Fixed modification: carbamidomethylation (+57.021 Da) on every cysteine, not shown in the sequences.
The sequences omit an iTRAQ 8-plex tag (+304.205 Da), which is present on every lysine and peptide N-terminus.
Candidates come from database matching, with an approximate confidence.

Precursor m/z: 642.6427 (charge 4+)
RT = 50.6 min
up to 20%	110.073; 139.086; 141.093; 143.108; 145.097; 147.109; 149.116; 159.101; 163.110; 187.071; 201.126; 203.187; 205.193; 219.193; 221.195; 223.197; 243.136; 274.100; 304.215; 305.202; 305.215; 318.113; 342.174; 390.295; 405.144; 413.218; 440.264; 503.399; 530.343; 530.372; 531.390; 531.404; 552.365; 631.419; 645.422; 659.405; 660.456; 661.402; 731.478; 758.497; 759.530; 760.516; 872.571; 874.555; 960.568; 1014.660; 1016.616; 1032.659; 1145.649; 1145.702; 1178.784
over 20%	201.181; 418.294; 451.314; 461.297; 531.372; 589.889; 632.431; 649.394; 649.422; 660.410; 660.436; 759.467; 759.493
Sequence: LLEVLSGEMLPKPTK
ID confidence: 0.99
PTMs: only the fixed ones | Chemical formula: C96[13C]21H203N26[15N]3O31S | Calculated monoisotopic mass: 2566.5536 Da | Error: -4.6 ppm | Matched intensity: 36% | Protein's organism: Felis catus | Residues the ladder does not order: S6-G7, E8-L10, P11-K12
Matched peaks: y1+ (451.31), y2+ (552.37), y3+ (649.42), y5+ (1178.78), y5++ (589.89), b1+ (418.29), b2+ (531.37), b3+ (660.44), b4+ (759.49), b5+ (872.57), b7+ (1016.62), y3-H2O+ (631.42), a1+ (390.30), a3+ (632.43), internal GEM (318.11), internal SGEM (405.14), whole tag (305.22)

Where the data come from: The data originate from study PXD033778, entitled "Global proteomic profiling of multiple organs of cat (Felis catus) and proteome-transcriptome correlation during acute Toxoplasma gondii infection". Source organism: Felis catus. Recorded for this sample: time: 7 days post-infection. The digestion used trypsin. Acquired on TripleTOF 5600.